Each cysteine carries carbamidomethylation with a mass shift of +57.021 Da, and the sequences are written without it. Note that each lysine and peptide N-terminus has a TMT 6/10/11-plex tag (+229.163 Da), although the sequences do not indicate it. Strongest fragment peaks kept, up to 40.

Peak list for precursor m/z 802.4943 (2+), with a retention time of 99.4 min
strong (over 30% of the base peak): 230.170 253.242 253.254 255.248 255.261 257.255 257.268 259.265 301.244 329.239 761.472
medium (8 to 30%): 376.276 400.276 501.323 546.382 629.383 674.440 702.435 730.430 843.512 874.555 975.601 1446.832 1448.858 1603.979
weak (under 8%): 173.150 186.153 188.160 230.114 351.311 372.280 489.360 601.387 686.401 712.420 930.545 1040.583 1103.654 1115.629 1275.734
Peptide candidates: {"VATQTISQGLK": "99%"}
Formula: C65[13C]8H128N16[15N]2O21
Explained intensity: 47%
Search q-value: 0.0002
Protein match: NADH dehydrogenase [ubiquinone] 1 alpha subcomplex subunit 6 (MGAL_10B086371, A0A8B6HE36)
Organism: Mytilus galloprovincialis
Precursor neutral mass: 1602.974 Da
Stretches of unproven order: none
Fragment annotation:
m/z 376.276: y1
m/z 489.360: y2
m/z 546.382: y3
m/z 674.440: y4
m/z 761.472: y5
m/z 874.555: y6
m/z 975.601: y7
m/z 1103.654: y8
m/z 329.239: b1
m/z 400.276: b2
m/z 501.323: b3
m/z 629.383: b4
m/z 730.430: b5
m/z 843.512: b6
m/z 930.545: b7
m/z 1115.629: b9
m/z 712.420: b5-H2O
m/z 301.244: a1
m/z 372.280: a2
m/z 601.387: a4
m/z 702.435: a5
m/z 1603.979: p
m/z 230.170: whole tag

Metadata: In terms of species, the sample is from Mytilus galloprovincialis. Sample details: material: oocytes; multiplexed conditions: seawater control, DMSO 1.5 M, ethylene glycol 1.5 M, each cryoprotectant with flash freezing or monitored slow freezing; fraction: 6. Enzyme: trypsin. The instrument used was LTQ Orbitrap Elite.